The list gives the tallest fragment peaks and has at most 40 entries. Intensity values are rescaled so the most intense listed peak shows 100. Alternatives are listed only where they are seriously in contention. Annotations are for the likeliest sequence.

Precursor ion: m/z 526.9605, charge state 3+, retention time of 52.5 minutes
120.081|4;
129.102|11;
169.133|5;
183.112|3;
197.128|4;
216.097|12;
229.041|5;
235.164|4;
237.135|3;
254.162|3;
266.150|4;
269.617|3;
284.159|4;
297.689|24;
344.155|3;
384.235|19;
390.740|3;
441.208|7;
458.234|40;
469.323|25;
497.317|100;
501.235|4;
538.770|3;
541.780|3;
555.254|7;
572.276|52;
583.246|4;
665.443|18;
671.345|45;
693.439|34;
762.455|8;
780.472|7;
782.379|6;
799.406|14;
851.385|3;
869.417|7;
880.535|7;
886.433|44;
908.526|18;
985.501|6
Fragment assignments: 458.23: y4, 572.28: y5 +N, 671.35: y6 +V, 799.41: y7 +Q, 886.43: y8 +S, 985.50: y9 +V, 541.78: y10++ +P, 384.24: b3 +RLN, 497.32: b4 +I, 297.69: b5++ +P, 693.44: b6 +V, 780.47: b7 +S, 390.74: b7++, 908.53: b8 +Q, 344.16: y3-NH3, 441.21: y4-NH3, 555.25: y5-NH3, 782.38: y7-NH3, 762.46: b7-H2O, 469.32: a4, 665.44: a6, 880.54: a8, 169.13: internal-PV-CO, 197.13: internal-PV, 216.10: internal-SQ, 254.16: internal-PR, 266.15: internal-PVS-H2O, 284.16: internal-PVS
Candidate: RLNIPVSQVNPRDA
ID confidence: 0.99
PTMs: none; Precursor error: -2.6 ppm; Explained intensity: 91%; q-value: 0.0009; Neutral mass: 1577.860 Da; Peptide ends: one end was not made by the enzyme; Order not shown by the fragments: R1-N3, P11-A14

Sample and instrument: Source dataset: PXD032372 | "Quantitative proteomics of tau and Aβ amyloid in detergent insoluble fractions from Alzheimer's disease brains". The biological material was derived from Homo sapiens. Sample details: material: frontal cortex; clinical group: Alzheimer's disease. Digestion of the proteins employed Lys-N. Peptides were fragmented with HCD and the spectra were recorded on Orbitrap Eclipse.